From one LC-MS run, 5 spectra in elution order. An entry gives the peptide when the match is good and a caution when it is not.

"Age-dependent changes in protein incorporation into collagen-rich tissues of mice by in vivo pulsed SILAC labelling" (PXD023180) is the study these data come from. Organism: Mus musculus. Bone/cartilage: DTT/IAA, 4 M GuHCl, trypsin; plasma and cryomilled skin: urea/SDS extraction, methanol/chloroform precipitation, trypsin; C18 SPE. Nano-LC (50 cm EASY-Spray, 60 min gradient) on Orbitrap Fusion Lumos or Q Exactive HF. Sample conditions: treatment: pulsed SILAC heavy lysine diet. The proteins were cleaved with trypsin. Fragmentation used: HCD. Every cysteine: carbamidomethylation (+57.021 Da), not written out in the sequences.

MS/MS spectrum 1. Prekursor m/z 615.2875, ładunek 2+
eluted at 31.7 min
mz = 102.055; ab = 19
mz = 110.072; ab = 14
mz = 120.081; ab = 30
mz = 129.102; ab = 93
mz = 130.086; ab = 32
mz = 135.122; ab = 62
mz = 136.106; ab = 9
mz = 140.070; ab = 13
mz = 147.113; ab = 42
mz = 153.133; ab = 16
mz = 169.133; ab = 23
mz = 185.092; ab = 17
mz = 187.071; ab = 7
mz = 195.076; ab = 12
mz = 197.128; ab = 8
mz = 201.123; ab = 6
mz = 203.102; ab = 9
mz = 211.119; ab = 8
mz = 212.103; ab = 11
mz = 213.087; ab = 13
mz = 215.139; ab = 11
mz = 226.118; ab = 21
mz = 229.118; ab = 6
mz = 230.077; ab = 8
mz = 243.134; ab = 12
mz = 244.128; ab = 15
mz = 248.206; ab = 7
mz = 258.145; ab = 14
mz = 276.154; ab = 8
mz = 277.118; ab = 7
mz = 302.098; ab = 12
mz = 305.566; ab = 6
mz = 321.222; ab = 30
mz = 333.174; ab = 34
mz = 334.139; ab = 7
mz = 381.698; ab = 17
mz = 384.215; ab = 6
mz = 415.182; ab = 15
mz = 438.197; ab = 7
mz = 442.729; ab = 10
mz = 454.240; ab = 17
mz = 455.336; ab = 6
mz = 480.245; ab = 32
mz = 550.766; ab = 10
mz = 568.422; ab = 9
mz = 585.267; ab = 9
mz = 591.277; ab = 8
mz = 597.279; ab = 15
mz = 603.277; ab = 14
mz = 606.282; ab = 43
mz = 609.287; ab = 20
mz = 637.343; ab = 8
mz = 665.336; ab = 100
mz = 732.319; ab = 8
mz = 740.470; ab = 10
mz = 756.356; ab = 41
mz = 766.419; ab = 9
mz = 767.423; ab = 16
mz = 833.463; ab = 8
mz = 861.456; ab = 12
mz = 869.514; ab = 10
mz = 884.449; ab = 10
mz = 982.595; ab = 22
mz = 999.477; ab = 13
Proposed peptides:
#1 ETDKFEFGEK (99%)
Theoretical neutral mass: 1228.5612 Da
Intensity explained: 44%
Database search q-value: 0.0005
Observed mass: 1228.560 Da
Marked peaks: 102.06: a1 | 120.08: imm F | 129.10: y1-H2O | 130.09: y1-NH3 | 147.11: y1 | 203.10: a2 | 213.09: b2-H2O | 258.15: y2-H2O | 276.15: y2 | 333.17: y3 | 334.14: int. EFG | 442.73: y7++ | 480.25: y4 | 550.77: y9++ | 591.28: y5-H2O | 603.28: b5-H2O | 606.28: precursor-H2O++ | 609.29: y5 | 732.32: b6-H2O | 756.36: y6 | 884.45: y7 | 999.48: y8

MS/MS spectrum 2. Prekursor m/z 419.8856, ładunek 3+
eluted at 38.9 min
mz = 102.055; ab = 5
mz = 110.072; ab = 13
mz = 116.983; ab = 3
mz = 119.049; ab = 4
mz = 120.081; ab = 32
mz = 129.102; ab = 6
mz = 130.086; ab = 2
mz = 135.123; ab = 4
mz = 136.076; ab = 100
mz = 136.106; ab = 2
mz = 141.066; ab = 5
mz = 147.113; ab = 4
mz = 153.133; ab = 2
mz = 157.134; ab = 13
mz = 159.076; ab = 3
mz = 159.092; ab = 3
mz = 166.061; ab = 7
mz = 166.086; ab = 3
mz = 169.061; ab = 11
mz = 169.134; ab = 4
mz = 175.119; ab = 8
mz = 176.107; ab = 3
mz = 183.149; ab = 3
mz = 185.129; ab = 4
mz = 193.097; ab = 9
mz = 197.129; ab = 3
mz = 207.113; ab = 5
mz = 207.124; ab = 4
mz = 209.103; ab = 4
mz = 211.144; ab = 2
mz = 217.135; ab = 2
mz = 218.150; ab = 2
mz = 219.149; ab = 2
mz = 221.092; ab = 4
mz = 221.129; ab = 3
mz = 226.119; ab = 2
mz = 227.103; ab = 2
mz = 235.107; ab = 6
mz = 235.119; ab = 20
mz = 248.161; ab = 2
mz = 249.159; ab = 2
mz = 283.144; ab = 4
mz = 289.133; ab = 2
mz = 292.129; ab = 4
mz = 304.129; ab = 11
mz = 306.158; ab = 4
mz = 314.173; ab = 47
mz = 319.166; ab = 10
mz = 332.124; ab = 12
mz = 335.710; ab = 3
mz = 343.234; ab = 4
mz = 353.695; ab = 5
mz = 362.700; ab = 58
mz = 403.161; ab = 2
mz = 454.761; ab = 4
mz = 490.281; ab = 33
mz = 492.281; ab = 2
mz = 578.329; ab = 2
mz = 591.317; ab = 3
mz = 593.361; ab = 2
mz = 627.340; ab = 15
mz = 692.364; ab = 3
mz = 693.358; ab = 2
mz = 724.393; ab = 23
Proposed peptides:
#1 EGYALPHAIMR (99%)
Theoretical neutral mass: 1256.6336 Da
Intensity explained: 73%
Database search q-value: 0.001
Observed mass: 1256.635 Da
Marked peaks: 102.06: a1 | 110.07: imm H | 136.08: imm Y | 157.13: int. AL-CO | 159.08: a2 | 169.06: b2-H2O | 175.12: y1 | 183.15: int. LP-CO | 185.13: int. AL | 193.10: int. GY-CO | 207.11: int. YA-CO | 207.12: int. PH-CO | 209.10: int. HA | 211.14: int. LP | 221.09: int. GY | 235.11: int. YA | 235.12: int. PH | 289.13: y2-NH3 | 292.13: int. GYA | 306.16: y2 | 314.17: y5++ | 332.12: b3-H2O | 362.70: y6++ | 403.16: b4-H2O | 454.76: y8++ | 490.28: y4 | 627.34: y5 | 724.39: y6

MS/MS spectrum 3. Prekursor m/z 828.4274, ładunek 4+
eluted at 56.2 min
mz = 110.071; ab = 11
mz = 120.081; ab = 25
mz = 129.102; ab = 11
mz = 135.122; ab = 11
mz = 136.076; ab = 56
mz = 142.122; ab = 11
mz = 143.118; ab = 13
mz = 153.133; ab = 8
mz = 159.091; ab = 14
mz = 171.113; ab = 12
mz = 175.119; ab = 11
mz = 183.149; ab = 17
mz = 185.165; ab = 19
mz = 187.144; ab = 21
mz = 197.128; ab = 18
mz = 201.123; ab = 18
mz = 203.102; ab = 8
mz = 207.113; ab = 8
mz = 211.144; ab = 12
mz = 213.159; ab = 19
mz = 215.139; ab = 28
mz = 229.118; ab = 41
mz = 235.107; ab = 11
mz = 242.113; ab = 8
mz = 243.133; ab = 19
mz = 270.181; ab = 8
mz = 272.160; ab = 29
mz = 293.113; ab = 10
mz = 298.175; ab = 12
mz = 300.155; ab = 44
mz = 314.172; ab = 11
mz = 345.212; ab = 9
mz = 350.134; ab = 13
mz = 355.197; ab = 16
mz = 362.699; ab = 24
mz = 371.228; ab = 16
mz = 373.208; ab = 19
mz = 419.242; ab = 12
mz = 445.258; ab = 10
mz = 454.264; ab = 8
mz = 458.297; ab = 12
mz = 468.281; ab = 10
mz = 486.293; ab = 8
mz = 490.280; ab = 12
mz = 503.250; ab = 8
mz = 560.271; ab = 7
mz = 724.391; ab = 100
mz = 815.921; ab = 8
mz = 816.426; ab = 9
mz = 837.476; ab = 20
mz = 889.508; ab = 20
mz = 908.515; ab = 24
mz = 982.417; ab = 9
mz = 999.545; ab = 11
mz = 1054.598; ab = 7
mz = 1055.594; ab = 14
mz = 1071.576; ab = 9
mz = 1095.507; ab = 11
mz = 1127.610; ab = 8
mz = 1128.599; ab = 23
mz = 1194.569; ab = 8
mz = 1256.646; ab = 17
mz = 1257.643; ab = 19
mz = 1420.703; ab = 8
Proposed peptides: no confident match
Observed mass: 3309.680 Da

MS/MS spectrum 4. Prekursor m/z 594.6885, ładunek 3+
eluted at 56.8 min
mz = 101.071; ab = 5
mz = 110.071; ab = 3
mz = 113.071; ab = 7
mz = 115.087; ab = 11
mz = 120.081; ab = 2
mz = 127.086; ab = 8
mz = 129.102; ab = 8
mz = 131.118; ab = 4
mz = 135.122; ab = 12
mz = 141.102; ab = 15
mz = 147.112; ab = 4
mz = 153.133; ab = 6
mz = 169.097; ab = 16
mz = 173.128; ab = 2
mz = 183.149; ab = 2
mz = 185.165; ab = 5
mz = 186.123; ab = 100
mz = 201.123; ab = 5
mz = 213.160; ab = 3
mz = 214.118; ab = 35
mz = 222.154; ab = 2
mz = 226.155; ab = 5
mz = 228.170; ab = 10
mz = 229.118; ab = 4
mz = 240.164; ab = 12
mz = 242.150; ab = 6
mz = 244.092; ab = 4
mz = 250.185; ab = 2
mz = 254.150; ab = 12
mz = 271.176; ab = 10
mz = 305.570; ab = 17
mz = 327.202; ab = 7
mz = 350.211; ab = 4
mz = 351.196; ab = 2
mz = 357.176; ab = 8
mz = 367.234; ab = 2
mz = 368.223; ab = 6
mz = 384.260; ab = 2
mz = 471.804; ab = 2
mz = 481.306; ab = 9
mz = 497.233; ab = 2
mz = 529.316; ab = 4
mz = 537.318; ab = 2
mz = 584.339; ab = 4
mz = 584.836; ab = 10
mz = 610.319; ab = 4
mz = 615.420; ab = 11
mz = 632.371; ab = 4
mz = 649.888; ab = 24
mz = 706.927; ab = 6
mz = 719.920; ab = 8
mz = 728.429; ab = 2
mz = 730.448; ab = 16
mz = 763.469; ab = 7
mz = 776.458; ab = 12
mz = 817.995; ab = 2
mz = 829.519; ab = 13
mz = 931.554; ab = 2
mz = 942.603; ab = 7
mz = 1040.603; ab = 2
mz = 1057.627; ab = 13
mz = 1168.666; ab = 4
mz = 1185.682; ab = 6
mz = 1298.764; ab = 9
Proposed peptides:
#1 NVLR(cit)LQDLVDKLQVK (90%)
Theoretical neutral mass: 1781.0411 Da
Intensity explained: 66%
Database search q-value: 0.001
Observed mass: 1781.044 Da
Marked peaks: 101.07: imm Q | 129.10: y1-H2O | 147.11: y1 | 185.17: int. VL-CO | 186.12: a2 | 201.12: int. DL-CO | 213.16: int. VL | 214.12: b2 | 228.17: y2-H2O | 229.12: int. DL | 242.15: int. LQ | 244.09: int. QD | 271.18: int. LR(cit) | 327.20: b3 | 357.18: int. LQD | 384.26: int. LR(cit)L | 471.80: y8++ | 529.32: y9++ | 584.34: y10-H2O++ | 584.84: y10-NH3++ | 615.42: y5 | 649.89: y11++ | 719.92: y12-NH3++ | 728.43: y12++ | 730.45: y6 | 776.46: y13-NH3++ | 829.52: y7 | 942.60: y8 | 1040.60: y9-NH3 | 1057.63: y9 | 1168.67: y10-NH3 | 1185.68: y10 | 1298.76: y11

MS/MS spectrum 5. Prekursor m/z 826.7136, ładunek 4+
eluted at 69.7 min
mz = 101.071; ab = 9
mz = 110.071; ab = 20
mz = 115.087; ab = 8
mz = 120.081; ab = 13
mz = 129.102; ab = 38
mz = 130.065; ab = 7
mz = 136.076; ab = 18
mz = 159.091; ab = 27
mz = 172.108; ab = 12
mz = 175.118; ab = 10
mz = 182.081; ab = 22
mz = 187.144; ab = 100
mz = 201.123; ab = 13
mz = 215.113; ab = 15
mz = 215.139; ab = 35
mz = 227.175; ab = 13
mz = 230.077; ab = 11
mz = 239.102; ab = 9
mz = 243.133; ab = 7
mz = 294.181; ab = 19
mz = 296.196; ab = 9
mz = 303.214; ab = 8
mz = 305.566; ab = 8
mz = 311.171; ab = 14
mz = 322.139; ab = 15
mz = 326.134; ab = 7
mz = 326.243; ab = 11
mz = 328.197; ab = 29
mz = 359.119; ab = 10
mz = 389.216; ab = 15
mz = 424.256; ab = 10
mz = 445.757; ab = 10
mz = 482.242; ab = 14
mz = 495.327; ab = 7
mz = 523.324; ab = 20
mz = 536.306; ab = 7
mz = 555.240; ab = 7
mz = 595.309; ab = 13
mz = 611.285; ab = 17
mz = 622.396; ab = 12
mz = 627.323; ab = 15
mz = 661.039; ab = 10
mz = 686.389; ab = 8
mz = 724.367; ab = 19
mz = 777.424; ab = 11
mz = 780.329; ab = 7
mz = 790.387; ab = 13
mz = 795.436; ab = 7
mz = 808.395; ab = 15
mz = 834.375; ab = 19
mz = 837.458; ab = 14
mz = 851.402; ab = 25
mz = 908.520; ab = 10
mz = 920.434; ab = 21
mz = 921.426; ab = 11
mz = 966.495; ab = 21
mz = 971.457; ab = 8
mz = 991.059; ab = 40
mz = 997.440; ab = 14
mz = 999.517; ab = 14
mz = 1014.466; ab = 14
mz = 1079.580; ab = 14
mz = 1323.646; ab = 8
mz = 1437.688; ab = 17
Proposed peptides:
#1 HVSLGTVTLLWDPPLIDGGSPIINYVIEKR selected as M+1 (60%)
#2 something unlisted (40%)
Observed mass: 3302.825 Da (M+1 peak)
Marked peaks: 110.07: imm H | 136.08: imm Y | 159.09: imm W | 175.12: y1 | 230.08: int. DGG | 303.21: y2 | 389.22: b8-H2O++ | 445.76: b9-H2O++ | 536.31: int. PPLID | 661.04: y18+++ | 686.39: y12-NH3++ | 777.42: b8-H2O | 795.44: b8 | 837.46: y15++ | 908.52: b9 | 991.06: y18++